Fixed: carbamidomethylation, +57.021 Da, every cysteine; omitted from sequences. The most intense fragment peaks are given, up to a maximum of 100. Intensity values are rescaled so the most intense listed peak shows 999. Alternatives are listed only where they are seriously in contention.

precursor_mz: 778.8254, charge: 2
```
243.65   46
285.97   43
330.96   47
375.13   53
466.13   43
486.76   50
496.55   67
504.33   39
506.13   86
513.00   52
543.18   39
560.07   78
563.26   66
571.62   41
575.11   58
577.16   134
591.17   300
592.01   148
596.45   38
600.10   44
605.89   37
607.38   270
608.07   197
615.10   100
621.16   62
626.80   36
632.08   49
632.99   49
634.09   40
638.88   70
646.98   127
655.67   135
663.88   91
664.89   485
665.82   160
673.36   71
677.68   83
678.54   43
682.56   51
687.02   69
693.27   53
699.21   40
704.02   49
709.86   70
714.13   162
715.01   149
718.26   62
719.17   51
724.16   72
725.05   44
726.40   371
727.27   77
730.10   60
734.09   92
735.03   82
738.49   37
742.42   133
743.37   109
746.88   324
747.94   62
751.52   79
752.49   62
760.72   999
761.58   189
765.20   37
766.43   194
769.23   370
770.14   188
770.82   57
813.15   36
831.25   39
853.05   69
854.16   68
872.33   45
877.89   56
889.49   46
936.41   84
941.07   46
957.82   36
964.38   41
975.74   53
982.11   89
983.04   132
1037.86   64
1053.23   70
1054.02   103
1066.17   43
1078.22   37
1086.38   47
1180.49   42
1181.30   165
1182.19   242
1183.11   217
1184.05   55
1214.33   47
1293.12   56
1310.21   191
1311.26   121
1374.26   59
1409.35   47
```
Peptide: M(ox)VQEAEEFADEDK - 0.99
Precursor mass error: +0.9 ppm
Backbone bonds with an ion: 9 of 12
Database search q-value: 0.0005
Taxon: Ceratopteris richardii
Neutral mass: 1555.636 Da
What each peak is:
b3: 375.13
y4: 506.13
y5-NH3: 560.07
b5: 575.11
y5: 577.16
y11^2+: 655.67
b6-NH3: 687.02
b6: 704.02
y6: 724.16
y6 iso1: 725.05
y7: 853.05
y8: 982.11
y9: 1053.23
y10: 1182.19
y10 iso1: 1183.11
y11: 1310.21
y11 iso1: 1311.26
y12: 1409.35

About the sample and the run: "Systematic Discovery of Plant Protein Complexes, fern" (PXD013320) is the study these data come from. Derived from Ceratopteris richardii. Conditions of this sample: run type: fraction series; material: frond extract; extract: native extract, size exclusion chromatography. Protease used: trypsin. Instrument: Orbitrap Fusion. Expect fragment mass errors of up to 0.5 m/z.